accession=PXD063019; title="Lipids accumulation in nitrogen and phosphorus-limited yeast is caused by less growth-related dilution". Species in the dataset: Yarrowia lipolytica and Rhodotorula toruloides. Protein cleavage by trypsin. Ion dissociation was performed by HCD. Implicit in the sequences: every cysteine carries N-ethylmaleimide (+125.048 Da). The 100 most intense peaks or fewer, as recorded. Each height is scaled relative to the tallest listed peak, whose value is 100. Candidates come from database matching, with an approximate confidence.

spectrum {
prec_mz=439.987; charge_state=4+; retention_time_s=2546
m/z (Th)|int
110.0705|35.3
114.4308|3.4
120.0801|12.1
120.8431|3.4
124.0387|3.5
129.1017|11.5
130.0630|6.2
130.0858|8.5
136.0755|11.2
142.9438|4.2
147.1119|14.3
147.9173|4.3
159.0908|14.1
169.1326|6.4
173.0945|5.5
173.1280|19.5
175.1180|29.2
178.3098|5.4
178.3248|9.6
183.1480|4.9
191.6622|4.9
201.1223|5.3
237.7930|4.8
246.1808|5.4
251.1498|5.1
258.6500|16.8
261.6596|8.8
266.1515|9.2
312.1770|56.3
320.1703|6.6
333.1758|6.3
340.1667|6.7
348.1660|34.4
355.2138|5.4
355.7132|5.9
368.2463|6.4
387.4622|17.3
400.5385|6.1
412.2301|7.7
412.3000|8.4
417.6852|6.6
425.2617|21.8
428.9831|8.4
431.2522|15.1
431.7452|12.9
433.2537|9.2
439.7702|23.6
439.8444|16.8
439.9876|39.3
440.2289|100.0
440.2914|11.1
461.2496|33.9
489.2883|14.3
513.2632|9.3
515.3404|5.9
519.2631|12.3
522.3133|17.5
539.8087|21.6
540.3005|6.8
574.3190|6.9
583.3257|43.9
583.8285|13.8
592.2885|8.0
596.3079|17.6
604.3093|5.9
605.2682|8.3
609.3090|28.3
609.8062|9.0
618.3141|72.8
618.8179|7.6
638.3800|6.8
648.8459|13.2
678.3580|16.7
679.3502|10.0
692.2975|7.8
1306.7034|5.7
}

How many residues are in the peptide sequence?
15 residues long.

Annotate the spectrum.
175.1180 y1 +R, 312.1770 y2 +H, 425.2617 y3 +L, 522.3133 y4 +P, 261.6596 y4(2+), 489.2883 y8(2+), 539.8087 y9(2+) +T, 583.3257 y10(2+) +S, 648.8459 y11(2+) +M, 387.4622 y13(4+) +HL, 412.2301 y14(4+) +V, 348.1660 b3 +[Gln->pyro-Glu]-QVH, 461.2496 b4 +L, 592.2885 b5 +M, 340.1667 b6(2+) +S, 519.2631 b9(2+) +TTR, 618.3141 b11(2+) +PT, 574.3190 y10-H2O(2+), 609.3090 b11-H2O(2+), 320.1703 a3, 433.2537 a4, 439.9876 parent(4+), 251.1498 int(HL), 110.0705 imm H, 583.8285 y10(2+) iso1, 609.8062 b11-H2O(2+) iso1, 618.8179 b11(2+) iso1

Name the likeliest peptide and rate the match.
1. [Gln->pyro-Glu]-QVHLMSTTRPTPLHR (prob. 0.99)